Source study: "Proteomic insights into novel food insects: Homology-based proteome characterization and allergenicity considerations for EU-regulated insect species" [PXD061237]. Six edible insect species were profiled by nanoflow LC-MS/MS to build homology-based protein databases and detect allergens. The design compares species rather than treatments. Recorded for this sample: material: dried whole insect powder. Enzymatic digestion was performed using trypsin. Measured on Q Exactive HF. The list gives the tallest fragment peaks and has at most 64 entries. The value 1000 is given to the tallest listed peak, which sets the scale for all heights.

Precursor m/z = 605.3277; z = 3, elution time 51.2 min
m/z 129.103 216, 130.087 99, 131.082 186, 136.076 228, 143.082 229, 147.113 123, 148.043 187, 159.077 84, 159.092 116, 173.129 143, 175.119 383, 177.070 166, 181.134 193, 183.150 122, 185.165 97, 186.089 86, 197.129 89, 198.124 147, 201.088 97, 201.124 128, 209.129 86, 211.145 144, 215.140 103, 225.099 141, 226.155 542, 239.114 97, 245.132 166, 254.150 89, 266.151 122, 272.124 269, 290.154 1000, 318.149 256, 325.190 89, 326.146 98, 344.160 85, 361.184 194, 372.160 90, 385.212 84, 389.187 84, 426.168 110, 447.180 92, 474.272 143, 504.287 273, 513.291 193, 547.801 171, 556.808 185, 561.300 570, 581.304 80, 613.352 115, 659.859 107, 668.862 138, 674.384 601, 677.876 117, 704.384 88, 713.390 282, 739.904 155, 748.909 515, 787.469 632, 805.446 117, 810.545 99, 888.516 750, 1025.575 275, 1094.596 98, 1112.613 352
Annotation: 143.082 -> int(AA), 173.129 -> int(LS-CO), 175.119 -> y1, 177.070 -> a1, 197.129 -> int(TL-H2O), 201.088 -> int(AE), 201.124 -> int(LS), 215.140 -> int(TL), 225.099 -> int(SH), 239.114 -> int(HT), 254.150 -> b2-CH4SO, 272.124 -> int(AAE), 290.154 -> a2, 318.149 -> b2, 325.190 -> b3-CH4SO, 326.146 -> int(SHT), 344.160 -> y3-NH3, 361.184 -> y3, 389.187 -> b3, 474.272 -> y4, 504.287 -> y9-H2O++, 513.291 -> y9++, 547.801 -> y10-H2O++, 556.808 -> y10++, 561.300 -> y5, 613.352 -> y11++, 668.862 -> y12-H2O++, 674.384 -> y6, 677.876 -> y12++, 704.384 -> y13-H2O++, 713.390 -> y13++, 739.904 -> y14-H2O++, 748.909 -> y14++, 787.469 -> y7, 805.446 -> y15++, 888.516 -> y8, 1025.575 -> y9, 1094.596 -> y10-H2O, 1112.613 -> y10
Hits:
* (+57.02)-M(+15.99)LAAELSHTLLSLGER (confidence 85%)
Elemental formula: C77H132N22O26S
Error: +11.5 ppm
Matched intensity: 73%
Bonds covered: 14 of 15
Order not shown by the fragments: G14-E15